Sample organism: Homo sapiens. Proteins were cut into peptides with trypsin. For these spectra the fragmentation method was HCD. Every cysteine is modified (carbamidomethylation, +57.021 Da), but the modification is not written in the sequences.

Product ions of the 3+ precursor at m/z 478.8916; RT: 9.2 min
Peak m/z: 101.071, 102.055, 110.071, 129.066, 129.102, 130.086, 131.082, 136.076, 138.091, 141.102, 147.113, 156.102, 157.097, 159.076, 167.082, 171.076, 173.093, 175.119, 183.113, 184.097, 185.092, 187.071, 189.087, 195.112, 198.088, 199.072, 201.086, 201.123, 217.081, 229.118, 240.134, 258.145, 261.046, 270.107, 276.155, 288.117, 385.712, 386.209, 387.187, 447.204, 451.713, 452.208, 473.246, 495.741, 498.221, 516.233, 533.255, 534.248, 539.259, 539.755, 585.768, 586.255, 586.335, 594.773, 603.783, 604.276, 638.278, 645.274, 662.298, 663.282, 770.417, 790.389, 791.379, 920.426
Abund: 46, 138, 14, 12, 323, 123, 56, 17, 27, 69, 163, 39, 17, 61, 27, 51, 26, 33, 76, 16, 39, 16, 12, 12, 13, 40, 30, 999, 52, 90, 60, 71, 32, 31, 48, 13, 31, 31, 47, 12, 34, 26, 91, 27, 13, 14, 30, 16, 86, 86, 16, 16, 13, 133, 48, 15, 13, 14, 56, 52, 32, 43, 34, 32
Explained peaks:
201.123,a2
129.102,y1-H2O
147.113,y1
102.055,Imm-E
594.773,y10-H2O 2+
130.086,y1-NH3
229.118,b2
539.259,y9 2+
258.145,y2-H2O
159.076,int SA
662.298,y5
131.082,int SA-CO
217.081,int Q[Deamidated]S
276.155,y2
603.783,y10 2+
387.187,b7 2+
101.071,Imm-Q
790.389,y6
199.072,int Q[Deamidated]S-H2O
451.713,b8 2+
270.107,int Q[Deamidated]SA-H2O
386.209,y3-H2O
533.255,y4
201.086,int AE
495.741,y8 2+
173.093,int AE-CO
516.233,b5
645.274,b6
288.117,int Q[Deamidated]SA
498.221,b5-H2O
189.087,int Q[Deamidated]S-CO
Best match: DLQ[Deamidated]SAEKEEQEK 0.75; or DLQSAEKEEQ[Deamidated]EK 0.20
The site of the modification is ambiguous.
Protein match: Synaptotagmin-1 (SYT1, P21579)